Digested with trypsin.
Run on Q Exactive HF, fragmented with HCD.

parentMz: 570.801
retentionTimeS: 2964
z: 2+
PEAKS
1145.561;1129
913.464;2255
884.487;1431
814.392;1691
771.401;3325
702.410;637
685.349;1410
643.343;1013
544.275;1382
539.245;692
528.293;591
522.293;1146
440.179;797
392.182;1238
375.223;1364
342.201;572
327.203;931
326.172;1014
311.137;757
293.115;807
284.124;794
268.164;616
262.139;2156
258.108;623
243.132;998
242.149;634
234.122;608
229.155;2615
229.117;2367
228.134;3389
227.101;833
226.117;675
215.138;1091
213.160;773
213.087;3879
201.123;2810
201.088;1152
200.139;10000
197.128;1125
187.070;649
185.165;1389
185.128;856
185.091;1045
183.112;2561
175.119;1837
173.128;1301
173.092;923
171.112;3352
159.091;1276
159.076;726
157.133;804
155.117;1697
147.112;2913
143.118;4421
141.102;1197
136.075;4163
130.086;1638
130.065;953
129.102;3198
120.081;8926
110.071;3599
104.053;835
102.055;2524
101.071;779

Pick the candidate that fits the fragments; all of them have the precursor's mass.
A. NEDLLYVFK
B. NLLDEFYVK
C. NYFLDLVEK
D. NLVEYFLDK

NLVEYFLDK (D). Match counts for b and y ions: 1 for A, 4 for B, 2 for C and 9 for D.

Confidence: 0.99
Ion assignments: 102.055 -> imm. E, 120.081 -> imm. F, 129.102 -> y1-H2O, 130.086 -> y1-NH3, 136.075 -> imm. Y, 147.112 -> y1, 200.139 -> a2, 228.134 -> b2, 262.139 -> y2, 327.203 -> b3, 342.201 -> internal-LVE, 375.223 -> y3, 392.182 -> internal-VEY, 440.179 -> internal-EYF, 522.293 -> y4, 539.245 -> internal-VEYF, 685.349 -> y5, 814.392 -> y6, 913.464 -> y7